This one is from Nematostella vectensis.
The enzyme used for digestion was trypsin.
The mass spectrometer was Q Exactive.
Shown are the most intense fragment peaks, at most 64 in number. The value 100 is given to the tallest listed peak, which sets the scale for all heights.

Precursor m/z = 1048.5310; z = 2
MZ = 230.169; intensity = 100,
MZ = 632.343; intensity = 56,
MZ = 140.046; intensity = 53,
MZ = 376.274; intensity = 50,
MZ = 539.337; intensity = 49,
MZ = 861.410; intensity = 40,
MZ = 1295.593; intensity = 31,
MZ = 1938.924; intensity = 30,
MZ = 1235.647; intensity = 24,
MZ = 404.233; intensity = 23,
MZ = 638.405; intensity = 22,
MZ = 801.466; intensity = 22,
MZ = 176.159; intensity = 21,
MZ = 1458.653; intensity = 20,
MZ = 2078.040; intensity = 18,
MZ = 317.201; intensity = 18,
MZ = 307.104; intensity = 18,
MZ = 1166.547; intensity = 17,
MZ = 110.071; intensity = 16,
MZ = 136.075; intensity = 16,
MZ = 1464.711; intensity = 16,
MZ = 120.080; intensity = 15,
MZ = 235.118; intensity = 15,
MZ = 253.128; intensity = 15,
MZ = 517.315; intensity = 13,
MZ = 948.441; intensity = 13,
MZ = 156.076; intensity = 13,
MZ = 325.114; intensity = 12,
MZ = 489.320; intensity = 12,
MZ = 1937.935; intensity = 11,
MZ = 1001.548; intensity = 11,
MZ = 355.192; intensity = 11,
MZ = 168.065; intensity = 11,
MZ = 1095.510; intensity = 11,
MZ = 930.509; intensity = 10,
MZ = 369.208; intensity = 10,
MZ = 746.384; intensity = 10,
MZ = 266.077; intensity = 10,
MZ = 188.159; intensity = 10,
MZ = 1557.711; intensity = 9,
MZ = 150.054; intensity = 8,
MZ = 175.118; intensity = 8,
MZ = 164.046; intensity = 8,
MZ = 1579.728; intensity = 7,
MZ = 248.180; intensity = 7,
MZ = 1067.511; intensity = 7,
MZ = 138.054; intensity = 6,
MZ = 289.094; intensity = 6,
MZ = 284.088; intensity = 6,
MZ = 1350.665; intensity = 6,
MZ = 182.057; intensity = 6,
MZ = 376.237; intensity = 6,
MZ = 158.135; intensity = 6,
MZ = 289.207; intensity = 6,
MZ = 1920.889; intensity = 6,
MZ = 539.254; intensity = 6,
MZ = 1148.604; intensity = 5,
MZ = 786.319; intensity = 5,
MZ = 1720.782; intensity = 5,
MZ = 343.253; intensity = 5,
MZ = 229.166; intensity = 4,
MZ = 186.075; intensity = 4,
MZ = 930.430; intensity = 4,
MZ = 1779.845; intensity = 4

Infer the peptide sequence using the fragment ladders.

The 2+ precursor ion, m/z 1048.5310, has neutral mass 2095.047 Da.

With water plus a proton (19.018) as the starting point, the y ladder from the C-terminus reads:
y1 376.274: +357.256 = K(+229.16)
y2 539.337: +163.063 = Y
y3 638.405: +99.068 = V
y4 801.466: +163.061 = Y
y5 930.509: +129.043 = E
y6 1001.548: +71.039 = A
y7 1148.604: +147.056 = F
y8 1235.647: +87.043 = S
y9 1350.665: +115.018 = D
y10 1464.711: +114.046 = N
y11 1579.728: +115.017 = D
y13 1779.845: +200.117 = a gap (could be L/I + S, or T + V, in either order)
From the final y ion to the whole peptide (MH+): 316.21 = S with the terminal +229.16

In the b series, reading runs from the N-terminus and begins at a proton (1.007):
b1 317.201: +316.194 = S with the terminal +229.16
b2 404.233: +87.032 = S
b3 517.315: +113.082 = L/I
b4 632.343: +115.028 = D
b5 746.384: +114.041 = N
b6 861.410: +115.026 = D
b7 948.441: +87.031 = S
b8 1095.510: +147.069 = F
b9 1166.547: +71.037 = A
b10 1295.593: +129.046 = E
b11 1458.653: +163.060 = Y
b12 1557.711: +99.058 = V
b13 1720.782: +163.071 = Y
Interval from the last b ion to the full peptide (MH+ less H2O): 357.26 = K(+229.16)

With a calculated mass of 2095.052 Da, [+229.1629]-SSIDNDSFAEYVYK[+229.1629] is the matched peptide. These steps cannot tell L from I.

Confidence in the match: 99%
Fragment ions: 120.08 immonium F, 136.08 immonium Y, 230.17 tag ion, 289.21 a1, 317.20 b1, 376.24 a2, 376.27 y1, 404.23 b2, 489.32 a3, 517.32 b3, 539.34 y2, 632.34 b4, 638.41 y3, 746.38 b5, 801.47 y4, 861.41 b6, 930.43 b7-H2O, 930.51 y5, 948.44 b7, 1001.55 y6, 1067.51 a8, 1095.51 b8, 1148.60 y7, 1166.55 b9, 1235.65 y8, 1295.59 b10, 1350.67 y9, 1458.65 b11, 1464.71 y10, 1557.71 b12, 1579.73 y11, 1720.78 b13, 1779.85 y13